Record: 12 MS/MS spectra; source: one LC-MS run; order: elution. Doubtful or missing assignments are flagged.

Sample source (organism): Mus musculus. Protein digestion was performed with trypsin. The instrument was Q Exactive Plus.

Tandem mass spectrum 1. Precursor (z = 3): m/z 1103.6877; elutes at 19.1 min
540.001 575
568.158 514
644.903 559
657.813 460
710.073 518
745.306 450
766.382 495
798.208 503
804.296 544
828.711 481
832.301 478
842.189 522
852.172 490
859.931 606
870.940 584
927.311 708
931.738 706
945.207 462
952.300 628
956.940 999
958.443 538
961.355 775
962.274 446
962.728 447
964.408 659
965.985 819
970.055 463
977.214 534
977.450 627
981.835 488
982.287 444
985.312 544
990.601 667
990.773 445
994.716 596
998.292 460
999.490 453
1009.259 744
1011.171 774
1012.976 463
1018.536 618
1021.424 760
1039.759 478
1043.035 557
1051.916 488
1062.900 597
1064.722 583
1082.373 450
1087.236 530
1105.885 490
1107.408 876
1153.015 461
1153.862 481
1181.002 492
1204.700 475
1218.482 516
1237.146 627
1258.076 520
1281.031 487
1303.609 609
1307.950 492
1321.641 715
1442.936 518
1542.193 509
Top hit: no confident match

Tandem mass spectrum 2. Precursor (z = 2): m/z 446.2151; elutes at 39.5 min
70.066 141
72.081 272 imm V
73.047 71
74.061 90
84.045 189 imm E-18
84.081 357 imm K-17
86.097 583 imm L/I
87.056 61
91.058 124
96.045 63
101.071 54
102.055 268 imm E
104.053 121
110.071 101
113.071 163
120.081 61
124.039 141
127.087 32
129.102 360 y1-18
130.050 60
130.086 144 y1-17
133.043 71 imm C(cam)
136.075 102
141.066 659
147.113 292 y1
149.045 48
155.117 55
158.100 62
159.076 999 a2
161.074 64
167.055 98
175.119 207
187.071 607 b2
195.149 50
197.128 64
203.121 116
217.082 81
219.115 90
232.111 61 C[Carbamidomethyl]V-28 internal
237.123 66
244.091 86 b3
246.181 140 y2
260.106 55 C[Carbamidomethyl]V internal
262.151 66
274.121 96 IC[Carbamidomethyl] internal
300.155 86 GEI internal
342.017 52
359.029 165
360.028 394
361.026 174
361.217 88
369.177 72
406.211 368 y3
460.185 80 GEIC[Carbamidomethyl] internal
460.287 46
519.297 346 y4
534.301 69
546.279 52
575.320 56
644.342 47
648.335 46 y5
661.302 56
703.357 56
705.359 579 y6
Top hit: GEGEIC[Carbamidomethyl]VK
Confidence in the match: strong, 95%
Intensity explained: 58% | Bond coverage: 6 of 7 | Source protein: Long-chain-fatty-acid--CoA ligase 6 (Acsl6, Q91WC3) | Protein positions: 504-511

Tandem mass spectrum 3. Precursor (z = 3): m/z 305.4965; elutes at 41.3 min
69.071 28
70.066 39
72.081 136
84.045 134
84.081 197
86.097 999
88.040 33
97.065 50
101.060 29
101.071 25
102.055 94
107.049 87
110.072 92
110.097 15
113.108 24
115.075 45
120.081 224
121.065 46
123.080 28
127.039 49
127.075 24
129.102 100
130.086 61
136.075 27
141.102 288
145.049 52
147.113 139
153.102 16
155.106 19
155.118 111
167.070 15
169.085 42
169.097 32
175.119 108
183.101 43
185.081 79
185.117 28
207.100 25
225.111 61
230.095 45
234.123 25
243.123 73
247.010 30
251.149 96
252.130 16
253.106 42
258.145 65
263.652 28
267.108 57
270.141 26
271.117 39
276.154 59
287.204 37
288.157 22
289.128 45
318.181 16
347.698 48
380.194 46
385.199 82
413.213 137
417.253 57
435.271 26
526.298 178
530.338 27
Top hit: unknown

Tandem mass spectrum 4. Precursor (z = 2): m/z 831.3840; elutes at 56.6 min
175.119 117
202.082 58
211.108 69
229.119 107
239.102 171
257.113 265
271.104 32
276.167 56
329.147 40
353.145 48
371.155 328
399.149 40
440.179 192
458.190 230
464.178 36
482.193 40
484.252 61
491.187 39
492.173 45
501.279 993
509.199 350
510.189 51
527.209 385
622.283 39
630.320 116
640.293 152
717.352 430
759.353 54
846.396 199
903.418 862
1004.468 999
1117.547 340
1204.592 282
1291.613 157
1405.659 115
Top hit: no confident match

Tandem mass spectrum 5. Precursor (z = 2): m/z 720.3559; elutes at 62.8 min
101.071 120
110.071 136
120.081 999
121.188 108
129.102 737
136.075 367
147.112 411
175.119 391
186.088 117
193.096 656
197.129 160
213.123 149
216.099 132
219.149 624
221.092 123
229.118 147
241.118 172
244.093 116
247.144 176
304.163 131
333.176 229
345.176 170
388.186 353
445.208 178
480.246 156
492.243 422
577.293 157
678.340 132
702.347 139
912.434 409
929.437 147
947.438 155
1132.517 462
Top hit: unassigned

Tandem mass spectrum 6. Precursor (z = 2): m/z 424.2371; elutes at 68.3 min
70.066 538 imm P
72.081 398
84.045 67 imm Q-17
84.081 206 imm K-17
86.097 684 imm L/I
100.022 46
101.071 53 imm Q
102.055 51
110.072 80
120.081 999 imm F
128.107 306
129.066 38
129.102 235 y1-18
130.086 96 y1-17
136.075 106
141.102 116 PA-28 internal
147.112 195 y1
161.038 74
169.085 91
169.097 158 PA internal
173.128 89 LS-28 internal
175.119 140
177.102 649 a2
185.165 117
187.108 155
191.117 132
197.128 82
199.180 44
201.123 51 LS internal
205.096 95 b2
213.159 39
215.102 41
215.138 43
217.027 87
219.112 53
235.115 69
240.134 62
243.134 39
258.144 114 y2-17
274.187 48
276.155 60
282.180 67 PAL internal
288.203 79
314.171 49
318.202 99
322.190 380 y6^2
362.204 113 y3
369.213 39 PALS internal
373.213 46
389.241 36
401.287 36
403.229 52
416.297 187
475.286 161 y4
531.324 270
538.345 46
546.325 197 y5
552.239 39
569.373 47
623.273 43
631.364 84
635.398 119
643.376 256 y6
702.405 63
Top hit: GFPALSQK
Confidence in the match: moderate, 80%

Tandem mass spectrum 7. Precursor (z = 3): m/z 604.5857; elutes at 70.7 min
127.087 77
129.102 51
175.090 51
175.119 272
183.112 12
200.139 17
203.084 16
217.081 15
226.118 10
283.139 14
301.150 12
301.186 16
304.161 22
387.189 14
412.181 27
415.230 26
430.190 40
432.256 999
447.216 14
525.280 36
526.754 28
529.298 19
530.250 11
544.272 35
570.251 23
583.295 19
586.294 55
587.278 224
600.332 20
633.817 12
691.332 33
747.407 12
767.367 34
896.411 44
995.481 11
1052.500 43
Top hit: none found

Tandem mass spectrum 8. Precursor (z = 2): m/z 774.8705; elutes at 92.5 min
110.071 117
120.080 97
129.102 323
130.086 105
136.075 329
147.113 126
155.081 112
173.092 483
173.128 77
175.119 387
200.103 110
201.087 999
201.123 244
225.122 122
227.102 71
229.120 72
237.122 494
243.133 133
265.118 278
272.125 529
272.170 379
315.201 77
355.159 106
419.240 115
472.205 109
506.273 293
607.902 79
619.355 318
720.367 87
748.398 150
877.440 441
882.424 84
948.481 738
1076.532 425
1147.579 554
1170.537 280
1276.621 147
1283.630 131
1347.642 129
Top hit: unknown

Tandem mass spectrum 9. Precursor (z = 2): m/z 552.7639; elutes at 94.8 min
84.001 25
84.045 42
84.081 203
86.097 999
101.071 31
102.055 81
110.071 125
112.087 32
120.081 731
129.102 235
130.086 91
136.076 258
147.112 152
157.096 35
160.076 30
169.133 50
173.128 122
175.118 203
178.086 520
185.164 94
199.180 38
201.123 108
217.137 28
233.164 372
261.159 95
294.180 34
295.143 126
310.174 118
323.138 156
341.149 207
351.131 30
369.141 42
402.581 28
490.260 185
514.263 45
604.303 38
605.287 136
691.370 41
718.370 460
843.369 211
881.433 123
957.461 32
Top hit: no confident match

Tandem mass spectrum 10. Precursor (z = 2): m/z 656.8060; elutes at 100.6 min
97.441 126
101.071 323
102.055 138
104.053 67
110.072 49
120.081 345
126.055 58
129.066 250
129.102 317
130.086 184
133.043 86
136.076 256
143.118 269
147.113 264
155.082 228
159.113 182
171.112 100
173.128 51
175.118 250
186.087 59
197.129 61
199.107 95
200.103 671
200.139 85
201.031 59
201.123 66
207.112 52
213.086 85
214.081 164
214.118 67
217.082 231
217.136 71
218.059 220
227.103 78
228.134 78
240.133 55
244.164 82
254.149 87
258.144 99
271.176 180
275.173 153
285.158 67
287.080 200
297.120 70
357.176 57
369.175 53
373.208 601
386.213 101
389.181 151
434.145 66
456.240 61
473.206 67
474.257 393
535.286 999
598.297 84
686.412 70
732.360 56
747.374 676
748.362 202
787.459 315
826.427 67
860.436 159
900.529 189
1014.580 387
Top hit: no peptide assigned

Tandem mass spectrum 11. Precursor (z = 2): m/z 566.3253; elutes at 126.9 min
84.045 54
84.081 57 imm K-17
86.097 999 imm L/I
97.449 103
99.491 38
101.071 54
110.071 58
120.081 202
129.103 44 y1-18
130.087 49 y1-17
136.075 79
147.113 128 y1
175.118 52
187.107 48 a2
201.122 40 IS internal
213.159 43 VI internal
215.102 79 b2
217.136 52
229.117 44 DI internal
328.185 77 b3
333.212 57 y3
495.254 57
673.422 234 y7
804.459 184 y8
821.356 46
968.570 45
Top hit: VDIMGAVISVK
Confidence in the match: strong, 90%
Intensity explained: 71% | Bond coverage: 5 of 10 | Source protein: CST complex subunit STN1 (Stn1, Q8K2X3) | Protein positions: 64-74

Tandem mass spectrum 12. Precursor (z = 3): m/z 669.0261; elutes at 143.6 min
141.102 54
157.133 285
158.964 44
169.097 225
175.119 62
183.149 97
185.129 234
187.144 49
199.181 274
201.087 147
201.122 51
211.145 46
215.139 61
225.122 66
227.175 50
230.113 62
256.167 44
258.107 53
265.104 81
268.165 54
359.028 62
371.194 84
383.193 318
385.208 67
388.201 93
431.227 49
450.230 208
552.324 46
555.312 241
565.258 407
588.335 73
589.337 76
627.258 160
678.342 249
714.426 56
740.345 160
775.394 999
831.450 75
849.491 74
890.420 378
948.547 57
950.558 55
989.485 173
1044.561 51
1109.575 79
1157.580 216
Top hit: no confident match